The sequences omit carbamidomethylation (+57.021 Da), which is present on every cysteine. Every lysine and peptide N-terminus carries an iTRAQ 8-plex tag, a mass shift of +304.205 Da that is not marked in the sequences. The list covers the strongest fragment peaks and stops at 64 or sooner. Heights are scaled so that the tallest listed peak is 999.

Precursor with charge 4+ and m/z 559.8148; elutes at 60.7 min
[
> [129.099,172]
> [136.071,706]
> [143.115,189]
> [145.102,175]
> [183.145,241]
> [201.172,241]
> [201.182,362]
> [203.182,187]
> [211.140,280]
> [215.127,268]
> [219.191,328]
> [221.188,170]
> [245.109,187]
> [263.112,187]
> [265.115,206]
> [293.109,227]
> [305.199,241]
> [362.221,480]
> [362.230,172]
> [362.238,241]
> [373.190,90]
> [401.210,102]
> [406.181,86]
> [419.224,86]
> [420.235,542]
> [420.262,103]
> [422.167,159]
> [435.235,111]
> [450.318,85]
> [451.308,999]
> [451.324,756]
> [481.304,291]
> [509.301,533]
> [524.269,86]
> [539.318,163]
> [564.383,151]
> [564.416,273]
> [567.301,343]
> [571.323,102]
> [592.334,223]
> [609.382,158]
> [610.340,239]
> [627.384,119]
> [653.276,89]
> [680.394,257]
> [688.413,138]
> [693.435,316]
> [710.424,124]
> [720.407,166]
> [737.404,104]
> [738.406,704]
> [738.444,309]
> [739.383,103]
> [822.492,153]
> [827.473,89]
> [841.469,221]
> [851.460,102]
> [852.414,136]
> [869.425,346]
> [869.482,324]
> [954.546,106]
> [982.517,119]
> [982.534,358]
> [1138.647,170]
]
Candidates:
#1 GFTQMLVGIYEELK (99%)
Formula: C89[13C]14H166N22[15N]2O28S
Calculated monoisotopic mass: 2235.2435 Da
Explained intensity: 28%
Bonds covered: 8 of 13
Neutral mass: 2235.230 Da
Order taken from the database: M5-L6, V7-Y10, E12-L13
Peak labels:
[
> [129.099,172] = n/a
> [136.071,706] = n/a
> [143.115,189] = n/a
> [145.102,175] = n/a
> [183.145,241] = n/a
> [201.172,241] = n/a
> [201.182,362] = n/a
> [203.182,187] = n/a
> [211.140,280] = n/a
> [215.127,268] = n/a
> [219.191,328] = n/a
> [221.188,170] = n/a
> [245.109,187] = n/a
> [263.112,187] = n/a
> [265.115,206] = n/a
> [293.109,227] = n/a
> [305.199,241] = n/a
> [362.221,480] = n/a
> [362.230,172] = n/a
> [362.238,241] = b1
> [373.190,90] = int(QML)
> [401.210,102] = n/a
> [406.181,86] = n/a
> [419.224,86] = n/a
> [420.235,542] = n/a
> [420.262,103] = n/a
> [422.167,159] = n/a
> [435.235,111] = n/a
> [450.318,85] = n/a
> [451.308,999] = n/a
> [451.324,756] = y1
> [481.304,291] = a2
> [509.301,533] = b2
> [524.269,86] = n/a
> [539.318,163] = n/a
> [564.383,151] = n/a
> [564.416,273] = n/a
> [567.301,343] = n/a
> [571.323,102] = n/a
> [592.334,223] = b3-H2O
> [609.382,158] = n/a
> [610.340,239] = b3
> [627.384,119] = n/a
> [653.276,89] = n/a
> [680.394,257] = n/a
> [688.413,138] = n/a
> [693.435,316] = y3
> [710.424,124] = n/a
> [720.407,166] = b4-H2O
> [737.404,104] = n/a
> [738.406,704] = b4
> [738.444,309] = n/a
> [739.383,103] = n/a
> [822.492,153] = y4
> [827.473,89] = n/a
> [841.469,221] = n/a
> [851.460,102] = n/a
> [852.414,136] = b5-NH3
> [869.425,346] = n/a
> [869.482,324] = n/a
> [954.546,106] = n/a
> [982.517,119] = n/a
> [982.534,358] = b6
> [1138.647,170] = y7-NH3
]

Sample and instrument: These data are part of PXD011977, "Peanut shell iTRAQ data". The sample was prepared from Arachis hypogaea. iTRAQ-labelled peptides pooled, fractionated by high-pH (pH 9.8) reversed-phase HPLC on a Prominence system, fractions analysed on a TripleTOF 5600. Experimental condition: run type: fraction series; material: shell; extract: high-pH reversed-phase peptide fraction; itraq channels: mixed treatment conditions. Proteolysis was carried out with trypsin. These spectra were measured on TripleTOF 5600.